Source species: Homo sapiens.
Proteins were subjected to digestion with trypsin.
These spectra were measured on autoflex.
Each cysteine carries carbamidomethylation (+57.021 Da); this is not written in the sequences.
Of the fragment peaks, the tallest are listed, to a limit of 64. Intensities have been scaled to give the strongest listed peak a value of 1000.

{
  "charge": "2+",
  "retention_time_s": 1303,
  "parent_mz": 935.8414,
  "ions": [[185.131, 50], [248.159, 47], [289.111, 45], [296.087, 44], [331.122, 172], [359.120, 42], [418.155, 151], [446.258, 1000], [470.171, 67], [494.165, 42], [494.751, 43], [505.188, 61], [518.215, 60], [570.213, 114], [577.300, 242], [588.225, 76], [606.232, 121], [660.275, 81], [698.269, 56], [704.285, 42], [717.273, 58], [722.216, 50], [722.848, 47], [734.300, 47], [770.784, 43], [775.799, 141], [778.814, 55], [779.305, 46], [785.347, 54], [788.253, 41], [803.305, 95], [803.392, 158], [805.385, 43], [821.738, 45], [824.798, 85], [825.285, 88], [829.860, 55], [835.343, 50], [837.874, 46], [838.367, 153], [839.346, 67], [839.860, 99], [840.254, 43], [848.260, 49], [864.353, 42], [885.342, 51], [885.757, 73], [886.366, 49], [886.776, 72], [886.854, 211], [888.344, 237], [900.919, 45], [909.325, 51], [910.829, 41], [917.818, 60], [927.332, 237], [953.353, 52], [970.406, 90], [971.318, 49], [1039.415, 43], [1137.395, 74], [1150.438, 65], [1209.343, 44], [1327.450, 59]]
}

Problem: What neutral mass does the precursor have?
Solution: 1869.668 Da, which is the difference m/z − 1.00728 multiplied by 2.

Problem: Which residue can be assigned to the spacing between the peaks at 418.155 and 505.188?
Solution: That is a gap of 87.033, so it matches serine (S) (residue mass 87.032).

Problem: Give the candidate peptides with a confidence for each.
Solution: SENSSTQS[Phospho]S[Phospho]PEMPTTK (0.99)

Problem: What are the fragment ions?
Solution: y2 = 248.159, int NSS = 289.111, b3 = 331.122, b4 = 418.155, y4 = 446.258, b5 = 505.188, y5 = 577.300, b6-H2O = 588.225, b6 = 606.232, b7-NH3 = 717.273, b7 = 734.300, y13²⁺ = 770.784, y14-H3PO4²⁺ = 778.814, b8-H3PO4 = 803.305, y7 = 803.392, precursor-H3PO4²⁺ = 886.854, precursor-NH3²⁺ = 927.332, y8-NH3 = 953.353, y8 = 970.406, y9-H3PO4 = 1039.415, y9 = 1137.395, b12-H3PO4 = 1327.450

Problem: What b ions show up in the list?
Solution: b3, b4, b5, b6 and b7.

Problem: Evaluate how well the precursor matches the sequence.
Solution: theoretical_mz=935.8443; error=-3.1 ppm.